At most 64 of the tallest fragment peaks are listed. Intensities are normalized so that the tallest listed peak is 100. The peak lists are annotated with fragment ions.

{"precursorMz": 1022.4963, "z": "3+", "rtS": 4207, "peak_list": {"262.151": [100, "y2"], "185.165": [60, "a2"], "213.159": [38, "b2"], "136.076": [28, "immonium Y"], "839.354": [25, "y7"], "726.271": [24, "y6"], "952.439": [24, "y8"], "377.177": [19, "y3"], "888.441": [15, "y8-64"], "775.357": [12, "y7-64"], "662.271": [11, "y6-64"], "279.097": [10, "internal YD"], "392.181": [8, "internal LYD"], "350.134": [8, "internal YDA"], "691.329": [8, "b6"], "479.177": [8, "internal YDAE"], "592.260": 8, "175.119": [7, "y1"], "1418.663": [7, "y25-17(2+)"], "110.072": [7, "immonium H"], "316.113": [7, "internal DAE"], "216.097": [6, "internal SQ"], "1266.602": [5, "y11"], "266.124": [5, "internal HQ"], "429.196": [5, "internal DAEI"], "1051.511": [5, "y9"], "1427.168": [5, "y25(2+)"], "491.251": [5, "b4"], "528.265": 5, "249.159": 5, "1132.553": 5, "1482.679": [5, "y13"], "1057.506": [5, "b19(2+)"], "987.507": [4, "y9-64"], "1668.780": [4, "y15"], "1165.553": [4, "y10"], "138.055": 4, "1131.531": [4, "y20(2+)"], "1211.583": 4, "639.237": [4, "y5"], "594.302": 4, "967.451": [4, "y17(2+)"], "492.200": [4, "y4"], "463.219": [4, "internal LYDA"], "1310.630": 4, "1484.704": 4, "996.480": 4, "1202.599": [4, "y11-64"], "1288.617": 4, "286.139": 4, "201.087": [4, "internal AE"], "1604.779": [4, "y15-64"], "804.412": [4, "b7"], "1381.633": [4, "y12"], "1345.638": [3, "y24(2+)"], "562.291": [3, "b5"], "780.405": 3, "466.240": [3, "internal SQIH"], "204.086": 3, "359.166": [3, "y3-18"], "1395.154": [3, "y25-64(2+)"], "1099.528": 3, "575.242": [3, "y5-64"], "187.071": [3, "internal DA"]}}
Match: VLYDAEISQIHQSVTDTNVILSM[+15.9949]DN[+0.9840]SR
Confidence in the match: very high
Not ruled out: none in contention
Elemental formula: C129H209N35O49S; Theoretical neutral mass: 3064.4659 Da; Error: +0.4 ppm; Share of listed intensity explained: 89%; Cleavages seen: 21 of 26; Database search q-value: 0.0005; Protein's organism: Homo sapiens; Observed mass: 3064.467 Da

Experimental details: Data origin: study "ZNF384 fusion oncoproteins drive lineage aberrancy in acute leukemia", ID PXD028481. The origin of the sample is Homo sapiens. The proteins were cleaved with trypsin. Measured on Q Exactive (HCD).